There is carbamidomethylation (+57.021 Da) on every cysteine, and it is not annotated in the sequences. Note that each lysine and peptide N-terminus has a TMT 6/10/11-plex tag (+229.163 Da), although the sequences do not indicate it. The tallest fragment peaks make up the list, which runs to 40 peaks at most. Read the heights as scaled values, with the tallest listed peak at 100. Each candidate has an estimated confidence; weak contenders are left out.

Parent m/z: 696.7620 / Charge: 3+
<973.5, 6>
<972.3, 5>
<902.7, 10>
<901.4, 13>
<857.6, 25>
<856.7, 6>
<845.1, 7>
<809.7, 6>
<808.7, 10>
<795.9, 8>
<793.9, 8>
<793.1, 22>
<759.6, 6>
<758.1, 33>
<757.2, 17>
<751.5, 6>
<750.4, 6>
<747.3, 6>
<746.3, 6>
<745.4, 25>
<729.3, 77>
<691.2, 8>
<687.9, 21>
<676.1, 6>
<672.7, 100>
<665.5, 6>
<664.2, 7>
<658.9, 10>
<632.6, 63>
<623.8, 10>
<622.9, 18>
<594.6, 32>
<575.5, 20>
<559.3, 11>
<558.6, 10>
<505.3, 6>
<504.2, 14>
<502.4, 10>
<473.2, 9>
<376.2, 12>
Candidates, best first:
1. VGINHGPVIAGVIGAQK - 0.99
Modified residues: only the fixed ones | Formula: C89[13C]8H164N24[15N]2O24 | Calculated monoisotopic mass: 2087.2621 Da | Share of listed intensity explained: 59% | Backbone bonds with an ion: 11 of 16 | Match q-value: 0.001 | Observed mass: 2087.264 Da
What each peak is:
376.2,y1
504.2,y2
575.5,y3
745.4,y5
901.4,y7
795.9,y14 2+
750.4,b5
502.4,b8 2+
559.3,b9 2+
594.6,b10 2+
622.9,b11 2+
672.7,b12 2+
729.3,b13 2+
757.2,b14 2+
793.1,b15 2+
505.3,y2 13C
746.3,y5 13C

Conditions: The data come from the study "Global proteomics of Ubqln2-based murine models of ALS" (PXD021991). The study's record names Homo sapiens and Mus musculus. Experimental condition: material: hippocampus; tmt channels: Ubqln2 knockout and wild type littermates mixed; method: TMT10-plex SPS-MS3, Orbitrap Fusion; fraction: 6. Enzyme: trypsin. Fragment ions were generated by CID. MS2 resolution: low (0.5 m/z tolerance).